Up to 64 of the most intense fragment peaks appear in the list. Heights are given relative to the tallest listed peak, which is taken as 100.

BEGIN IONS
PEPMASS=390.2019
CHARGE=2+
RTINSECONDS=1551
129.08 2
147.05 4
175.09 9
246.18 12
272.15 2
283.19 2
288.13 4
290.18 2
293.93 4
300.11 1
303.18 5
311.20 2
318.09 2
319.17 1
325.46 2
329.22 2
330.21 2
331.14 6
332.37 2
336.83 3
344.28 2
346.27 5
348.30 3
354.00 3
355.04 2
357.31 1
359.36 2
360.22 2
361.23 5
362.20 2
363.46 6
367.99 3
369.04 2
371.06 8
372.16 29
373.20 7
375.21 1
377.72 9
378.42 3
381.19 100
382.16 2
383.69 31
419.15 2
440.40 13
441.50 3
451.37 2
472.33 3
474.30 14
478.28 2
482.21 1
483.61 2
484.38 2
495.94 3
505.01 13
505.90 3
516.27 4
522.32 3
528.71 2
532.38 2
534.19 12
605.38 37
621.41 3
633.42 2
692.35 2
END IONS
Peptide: SSMIDVK
Reliability: almost certain, 99%
PTMs: none
Elemental formula: C32H58N8O12S
Monoisotopic mass: 778.3895 Da
Marked peaks: 129.08 (y1-H2O), 175.09 (b2), 246.18 (y2), 288.13 (b3-H2O), 303.18 (y5^2), 344.28 (y3-NH3), 361.23 (y3), 381.19 (p-H2O^2), 419.15 (b4), 474.30 (y4), 516.27 (b5-H2O), 534.19 (b5), 605.38 (y5), 692.35 (y6)

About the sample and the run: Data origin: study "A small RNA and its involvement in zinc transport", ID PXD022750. The sample is from Haloferax volcanii. Sample details: strain: H66; genotype: wild type; material: cells; extract: cytosolic fraction; medium: Hv-Ca medium with uracil; time: exponential phase (OD650 0.6-0.74). The digest was prepared with trypsin. Run on LTQ Orbitrap Velos, fragmented with CID. Fragment masses are of low resolution, good to about 0.5 m/z.